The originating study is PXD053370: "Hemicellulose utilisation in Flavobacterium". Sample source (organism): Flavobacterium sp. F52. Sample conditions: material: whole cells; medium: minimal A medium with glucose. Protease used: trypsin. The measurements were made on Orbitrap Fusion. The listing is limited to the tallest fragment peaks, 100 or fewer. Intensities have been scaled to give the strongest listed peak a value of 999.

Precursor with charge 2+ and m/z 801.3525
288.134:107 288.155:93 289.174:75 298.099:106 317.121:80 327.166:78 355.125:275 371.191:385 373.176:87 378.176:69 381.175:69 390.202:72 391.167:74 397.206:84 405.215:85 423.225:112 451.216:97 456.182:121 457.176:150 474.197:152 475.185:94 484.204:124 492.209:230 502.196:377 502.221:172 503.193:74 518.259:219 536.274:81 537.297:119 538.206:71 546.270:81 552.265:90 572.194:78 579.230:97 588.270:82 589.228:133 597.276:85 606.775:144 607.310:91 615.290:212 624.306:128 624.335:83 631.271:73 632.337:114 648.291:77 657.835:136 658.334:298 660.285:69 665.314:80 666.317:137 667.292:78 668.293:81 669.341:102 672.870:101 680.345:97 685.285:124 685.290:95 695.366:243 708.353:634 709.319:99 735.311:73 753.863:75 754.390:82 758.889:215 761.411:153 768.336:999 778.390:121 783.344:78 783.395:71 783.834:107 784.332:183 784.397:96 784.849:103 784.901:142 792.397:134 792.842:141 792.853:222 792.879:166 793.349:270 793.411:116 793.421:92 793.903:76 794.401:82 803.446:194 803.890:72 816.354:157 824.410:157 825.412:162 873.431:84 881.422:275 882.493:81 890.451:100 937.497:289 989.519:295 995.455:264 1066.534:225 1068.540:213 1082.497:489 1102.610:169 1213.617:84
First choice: EGEGFSNLTDEEFK - high, 99%
Calculated monoisotopic mass: 1600.6893 Da | Precursor mass error: +0.7 ppm | Share of listed intensity explained: 26% | Bonds covered: 8 of 13 | Order not fixed by the main ion series: E1-G4, E12-K14
Peak identities: 768.336 [y6], 1082.497 [y9], 502.196 [b5-H2O], 355.125 [b4-H2O], 881.422 [y7], 995.455 [y8], 615.290 [y10^2+], 816.354 [b8-H2O], 606.775 [y10-NH3^2+], 792.842 [prec-NH3^2+], 589.228 [b6-H2O], 423.225 [y3], 298.099 [b3-H2O], 552.265 [y4], 405.215 [y3-H2O], 667.292 [y5]